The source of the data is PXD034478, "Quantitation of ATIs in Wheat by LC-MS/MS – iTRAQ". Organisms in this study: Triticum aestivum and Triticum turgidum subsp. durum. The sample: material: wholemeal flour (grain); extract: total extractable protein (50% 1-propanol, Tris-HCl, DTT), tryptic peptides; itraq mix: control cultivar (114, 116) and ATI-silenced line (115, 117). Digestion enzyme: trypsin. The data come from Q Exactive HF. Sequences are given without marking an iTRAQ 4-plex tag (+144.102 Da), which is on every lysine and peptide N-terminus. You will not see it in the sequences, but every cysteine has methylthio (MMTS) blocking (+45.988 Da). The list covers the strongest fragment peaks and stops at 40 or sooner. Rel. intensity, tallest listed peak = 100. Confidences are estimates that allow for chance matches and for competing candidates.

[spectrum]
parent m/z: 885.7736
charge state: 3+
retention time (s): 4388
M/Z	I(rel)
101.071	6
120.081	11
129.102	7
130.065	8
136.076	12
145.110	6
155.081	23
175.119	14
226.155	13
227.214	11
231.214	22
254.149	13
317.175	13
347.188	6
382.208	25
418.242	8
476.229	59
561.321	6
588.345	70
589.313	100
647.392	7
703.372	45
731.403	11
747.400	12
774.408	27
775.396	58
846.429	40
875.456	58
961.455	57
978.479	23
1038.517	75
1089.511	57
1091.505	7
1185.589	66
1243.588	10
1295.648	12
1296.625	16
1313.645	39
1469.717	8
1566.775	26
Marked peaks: Q immonium 101.071 | F immonium 120.081 | Y immonium 136.076 | tag ion 145.110 | internal PG 155.081 | y1 175.119 | internal PGV 254.149 | b2 347.188 | internal QPGV 382.208 | y4 418.242 | b3 476.229 | a4 561.321 | y6 588.345 | b4 589.313 | y7 703.372 | a5 747.400 | y8 774.408 | b5 775.396 | b6 846.429 | y9 875.456 | b7 961.455 | y10 1038.517 | b8 1089.511 | y11 1185.589 | b10 1243.588 | y12-NH3 1296.625 | y12 1313.645 | y15 1566.775
Call: AMELWADQPGVQFYTAN(deam)GLSGVR (secure)
Modified residues: deamidation on N17 | Theoretical neutral mass: 2654.2921 Da | Precursor mass error: +2.6 ppm | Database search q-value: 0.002